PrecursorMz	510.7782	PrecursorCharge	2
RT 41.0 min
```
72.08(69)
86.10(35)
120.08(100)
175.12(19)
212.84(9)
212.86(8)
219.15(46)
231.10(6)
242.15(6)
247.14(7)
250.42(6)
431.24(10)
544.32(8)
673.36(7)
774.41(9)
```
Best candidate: VFTELQAGR
Match probability: 0.50
Alternative assignments: VFTEIQAGR [0.50]
I/L variants: identical fragment masses.
Precursor neutral mass: 1019.542 Da
Annotated peaks, assuming the first: 175.12 (y1 +R), 431.24 (y4 +QAG), 544.32 (y5 +L), 673.36 (y6 +E), 774.41 (y7 +T), 247.14 (b2 +VF), 219.15 (a2), 231.10 (internal TE), 72.08 (imm. V), 86.10 (imm. L/I), 120.08 (imm. F)

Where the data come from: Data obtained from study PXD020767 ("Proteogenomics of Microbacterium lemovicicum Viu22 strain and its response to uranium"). Taxon: Microbacterium sp. LEw-1055. Experimental condition: strain: Viu22. Proteolysis was carried out with trypsin. Acquired on Q Exactive HF.